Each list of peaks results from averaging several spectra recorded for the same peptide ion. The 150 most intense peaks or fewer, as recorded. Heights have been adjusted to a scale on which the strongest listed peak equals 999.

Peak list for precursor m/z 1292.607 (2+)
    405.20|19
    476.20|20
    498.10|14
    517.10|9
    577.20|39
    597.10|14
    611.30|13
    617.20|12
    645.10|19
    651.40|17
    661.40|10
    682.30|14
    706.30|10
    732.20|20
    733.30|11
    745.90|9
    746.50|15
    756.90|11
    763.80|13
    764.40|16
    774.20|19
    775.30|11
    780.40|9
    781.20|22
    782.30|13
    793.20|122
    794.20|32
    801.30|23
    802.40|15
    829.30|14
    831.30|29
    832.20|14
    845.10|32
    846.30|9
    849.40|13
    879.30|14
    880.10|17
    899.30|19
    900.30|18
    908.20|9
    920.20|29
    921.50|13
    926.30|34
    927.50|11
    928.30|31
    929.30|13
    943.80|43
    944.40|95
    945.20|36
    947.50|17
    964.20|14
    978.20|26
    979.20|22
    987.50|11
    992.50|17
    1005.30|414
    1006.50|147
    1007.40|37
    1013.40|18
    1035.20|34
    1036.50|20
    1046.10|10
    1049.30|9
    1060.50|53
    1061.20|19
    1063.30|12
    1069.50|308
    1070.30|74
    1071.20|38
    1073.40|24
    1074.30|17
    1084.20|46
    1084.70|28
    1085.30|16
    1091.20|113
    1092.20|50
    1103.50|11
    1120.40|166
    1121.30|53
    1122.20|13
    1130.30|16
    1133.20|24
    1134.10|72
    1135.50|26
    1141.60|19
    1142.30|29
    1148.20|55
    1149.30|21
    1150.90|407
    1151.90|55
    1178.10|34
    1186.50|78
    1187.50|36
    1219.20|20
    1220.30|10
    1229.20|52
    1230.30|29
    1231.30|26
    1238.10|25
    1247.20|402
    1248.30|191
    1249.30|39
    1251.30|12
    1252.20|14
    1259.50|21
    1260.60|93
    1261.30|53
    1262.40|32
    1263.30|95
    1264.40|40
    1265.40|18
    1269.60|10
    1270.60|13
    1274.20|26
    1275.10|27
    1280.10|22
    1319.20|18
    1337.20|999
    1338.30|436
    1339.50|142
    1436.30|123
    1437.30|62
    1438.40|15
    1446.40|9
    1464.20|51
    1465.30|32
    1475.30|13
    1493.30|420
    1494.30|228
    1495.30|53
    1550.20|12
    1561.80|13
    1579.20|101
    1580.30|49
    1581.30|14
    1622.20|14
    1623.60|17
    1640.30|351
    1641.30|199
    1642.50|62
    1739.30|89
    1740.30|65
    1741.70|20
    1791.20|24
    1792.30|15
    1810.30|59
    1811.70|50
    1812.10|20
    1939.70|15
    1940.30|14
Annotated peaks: {"577.20": "y5", "793.20": "y7 +SE", "1005.30": "y9 +PD", "1280.10": "y11 +C[Carbamidomethyl]D", "1337.20": "y12 +G", "1436.30": "y13 +V", "1493.30": "y14 +G", "1640.30": "y15 +F", "1739.30": "y16 +V", "1069.50": "y20++", "1150.90": "y21++ +Y", "845.10": "b8", "944.40": "b9 +V", "1091.20": "b10 +F", "1148.20": "b11 +G", "1247.20": "b12 +V", "1263.30": "y11-NH3", "926.30": "b9-H2O", "1073.40": "b10-H2O", "1229.20": "b12-H2O", "1120.40": "a11 or y10", "794.20": "y7 iso1", "1074.30": "b10-H2O iso1", "1092.20": "b10 iso1", "1149.30": "b11 iso1", "1230.30": "b12-H2O iso1", "1248.30": "b12 iso1", "1264.40": "y11-NH3 iso1", "1338.30": "y12 iso1", "1437.30": "y13 iso1", "1494.30": "y14 iso1", "1641.30": "y15 iso1", "1740.30": "y16 iso1"}
Likeliest peptide: VIAYPTEAVFGVGC[Carbamidomethyl]DPDSETAVMR
Reliability: confident
PTMs: carbamidomethylation on C14
Formula: C112H174N28O38S2
Theoretical neutral mass: 2583.1985 Da
Share of listed intensity explained: 65%
Protein: Threonylcarbamoyl-AMP synthase (tsaC, P45748)
Order taken from the database: V1-A3, P5-A8, C14-D15, P16-D17, S18-E19, T20-R24

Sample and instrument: The analysed material came from Escherichia coli. Fragmentation mode: CID. Fragment masses are of low resolution, good to about 0.5 m/z.